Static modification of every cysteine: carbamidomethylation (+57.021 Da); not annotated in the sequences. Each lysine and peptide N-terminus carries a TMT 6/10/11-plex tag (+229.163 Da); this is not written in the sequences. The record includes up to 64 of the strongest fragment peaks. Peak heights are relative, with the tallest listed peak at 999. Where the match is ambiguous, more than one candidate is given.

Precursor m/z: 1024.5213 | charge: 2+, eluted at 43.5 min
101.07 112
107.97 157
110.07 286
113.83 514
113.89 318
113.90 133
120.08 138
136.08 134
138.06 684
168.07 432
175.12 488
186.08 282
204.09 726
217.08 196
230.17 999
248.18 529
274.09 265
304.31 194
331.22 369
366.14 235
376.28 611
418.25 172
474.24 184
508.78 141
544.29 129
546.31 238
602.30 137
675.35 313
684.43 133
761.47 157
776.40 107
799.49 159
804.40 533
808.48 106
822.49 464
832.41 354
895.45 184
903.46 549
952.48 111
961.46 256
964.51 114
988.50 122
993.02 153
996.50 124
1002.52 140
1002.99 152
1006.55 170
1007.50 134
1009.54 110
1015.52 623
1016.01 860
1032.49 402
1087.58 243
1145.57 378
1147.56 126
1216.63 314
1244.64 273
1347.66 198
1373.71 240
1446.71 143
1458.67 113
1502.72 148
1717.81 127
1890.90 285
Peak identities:
- y1+, 175.12
- y4+, 474.24
- y5+, 602.30
- y7+, 832.41
- y8+, 961.46
- y9+, 1032.49
- y10+, 1145.57
- y11+, 1244.64
- y13+, 1502.72
- y15+, 1717.81
- b1+, 331.22
- b2+, 418.25
- b3+, 546.31
- b4+, 675.35
- b5+, 804.40
- b6+, 903.46
- b8+, 1087.58
- b9+, 1216.63
- b10+, 1347.66
- a5+, 776.40
- precursor-H2O++, 1015.52
- precursor-NH3++, 1016.01
- immonium Q, 101.07
- tag ion, 230.17
Best candidate: TSQEEVLAEMVQGQNR
How sure: very strong
Modifications: only the fixed ones; Theoretical neutral mass: 2047.0207 Da; Explained intensity: 47%; Backbone bonds with an ion: 13 of 15; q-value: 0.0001; Precursor neutral mass: 2047.028 Da

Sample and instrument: The sample comes from Rattus norvegicus. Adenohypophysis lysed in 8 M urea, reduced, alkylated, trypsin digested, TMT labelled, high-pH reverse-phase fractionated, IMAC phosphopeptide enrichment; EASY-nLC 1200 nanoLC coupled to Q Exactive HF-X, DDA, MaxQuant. Recorded for this sample: material: adenohypophysis; multiplexed conditions: negative control and GnRH (gonadorelin) treated. The proteins had been digested by trypsin. Fragmentation: HCD.